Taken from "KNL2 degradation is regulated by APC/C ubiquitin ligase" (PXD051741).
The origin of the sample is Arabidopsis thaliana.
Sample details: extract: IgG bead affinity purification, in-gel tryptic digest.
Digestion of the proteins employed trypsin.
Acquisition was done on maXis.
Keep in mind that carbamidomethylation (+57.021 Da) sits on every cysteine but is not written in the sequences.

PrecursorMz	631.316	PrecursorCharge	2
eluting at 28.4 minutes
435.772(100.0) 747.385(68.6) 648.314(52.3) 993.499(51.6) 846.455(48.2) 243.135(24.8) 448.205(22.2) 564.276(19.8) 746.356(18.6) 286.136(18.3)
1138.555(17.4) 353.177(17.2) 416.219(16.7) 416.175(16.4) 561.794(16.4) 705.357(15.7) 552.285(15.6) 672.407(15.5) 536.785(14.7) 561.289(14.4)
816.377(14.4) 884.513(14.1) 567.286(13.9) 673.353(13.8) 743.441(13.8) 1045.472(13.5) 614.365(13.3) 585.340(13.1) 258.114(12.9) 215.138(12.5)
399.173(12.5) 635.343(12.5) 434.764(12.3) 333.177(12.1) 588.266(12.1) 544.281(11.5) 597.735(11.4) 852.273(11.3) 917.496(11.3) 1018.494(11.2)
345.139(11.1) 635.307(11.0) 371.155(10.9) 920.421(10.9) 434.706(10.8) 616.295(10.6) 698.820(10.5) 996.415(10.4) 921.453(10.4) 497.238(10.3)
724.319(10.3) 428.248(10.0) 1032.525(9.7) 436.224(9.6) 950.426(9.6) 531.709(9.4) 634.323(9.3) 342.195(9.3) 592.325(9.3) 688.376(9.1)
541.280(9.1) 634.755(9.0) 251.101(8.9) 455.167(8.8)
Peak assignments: 333.18 -> y3 +DAK, 448.21 -> y4 +D, 561.29 -> y5 +I, 648.31 -> y6 +S, 747.39 -> y7 +V, 846.46 -> y8 +V, 917.50 -> y9 +A, 1032.53 -> y10 +D, 567.29 -> y11++ +T, 345.14 -> b4, 416.18 -> b5 +A, 497.24 -> b6-H2O
Top candidate: AGTDAVVSIDDAK
Confidence in the match: near certain, 99%
Modified residues: none
Molecular formula: C52H88N14O22
Matched intensity: 27%
Backbone bonds with an ion: 9 of 12
Residues whose order the peaks leave open: A1-G2, D11-K13